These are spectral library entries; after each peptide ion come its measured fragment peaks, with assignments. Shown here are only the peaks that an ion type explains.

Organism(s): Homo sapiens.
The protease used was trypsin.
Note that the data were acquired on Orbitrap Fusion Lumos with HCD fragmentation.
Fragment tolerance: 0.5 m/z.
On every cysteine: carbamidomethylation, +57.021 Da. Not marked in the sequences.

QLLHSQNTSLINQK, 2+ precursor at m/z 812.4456
mz 147.21 intens 10 = y(1)
mz 214.25 intens 22 = a(2)
mz 224.14 intens 10 = b(2)-H2O
mz 242.19 intens 20 = b(2)
mz 257.25 intens 12 = y(2)-H2O
mz 258.18 intens 26 = y(2)-NH3
mz 275.20 intens 16 = y(2)
mz 337.25 intens 14 = b(3)-H2O
mz 355.25 intens 31 = b(3)
mz 372.28 intens 23 = y(3)-NH3
mz 389.29 intens 55 = y(3)
mz 474.30 intens 9 = b(4)-H2O
mz 475.28 intens 19 = b(4)-NH3
mz 492.36 intens 12 = b(4)
mz 502.40 intens 21 = y(4)
mz 562.37 intens 9 = b(5)-NH3
mz 615.49 intens 7 = y(5)
mz 635.64 intens 36 = y(11)^2
mz 692.04 intens 12 = y(12)^2
mz 702.49 intens 9 = y(6)
mz 803.81 intens 100 = prec-H2O^2
mz 917.55 intens 12 = y(8)
mz 991.56 intens 10 = b(9)-H2O
mz 992.56 intens 12 = b(9)-NH3
mz 1009.59 intens 7 = b(9)
mz 1028.60 intens 8 = y(9)-NH3
mz 1045.64 intens 10 = y(9)
mz 1104.60 intens 18 = b(10)-H2O
mz 1105.62 intens 23 = b(10)-NH3
mz 1106.66 intens 7 = b(10)-NH3 iso1
mz 1115.62 intens 9 = y(10)-NH3
mz 1122.66 intens 15 = b(10)
mz 1123.64 intens 9 = b(10) iso1
mz 1132.66 intens 49 = y(10)
mz 1133.66 intens 19 = y(10) iso1
mz 1217.75 intens 14 = b(11)-H2O
mz 1218.71 intens 21 = b(11)-NH3
mz 1219.70 intens 7 = b(11)-NH3 iso1
mz 1235.73 intens 15 = b(11)
mz 1236.73 intens 8 = b(11) iso1
mz 1269.71 intens 29 = y(11)
mz 1270.69 intens 14 = y(11) iso1
mz 1332.77 intens 12 = b(12)-NH3
mz 1382.81 intens 10 = y(12)
Confidence: 0.99

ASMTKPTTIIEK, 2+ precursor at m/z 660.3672
mz 129.18 intens 50 = y(1)-H2O
mz 147.10 intens 31 = y(1)
mz 159.14 intens 9 = b(2)
mz 258.20 intens 26 = y(2)-H2O
mz 272.14 intens 22 = b(3)-H2O
mz 276.22 intens 22 = y(2)
mz 290.13 intens 7 = b(3)
mz 373.27 intens 12 = b(4)-H2O
mz 389.23 intens 23 = y(3)
mz 391.19 intens 21 = b(4)
mz 465.35 intens 8 = y(8)^2
mz 581.56 intens 16 = y(10)^2
mz 651.64 intens 23 = prec-H2O^2
mz 801.51 intens 100 = y(7)
mz 802.50 intens 42 = y(7) iso1
mz 818.56 intens 12 = b(8)
mz 913.60 intens 8 = b(9)-H2O
mz 929.57 intens 21 = y(8)
mz 930.58 intens 9 = y(8) iso1
mz 931.50 intens 21 = b(9)
mz 932.52 intens 9 = b(9) iso1
mz 1016.60 intens 11 = a(10)
mz 1030.66 intens 19 = y(9)
mz 1031.68 intens 13 = y(9) iso1
mz 1044.67 intens 9 = b(10)
Confidence: 0.99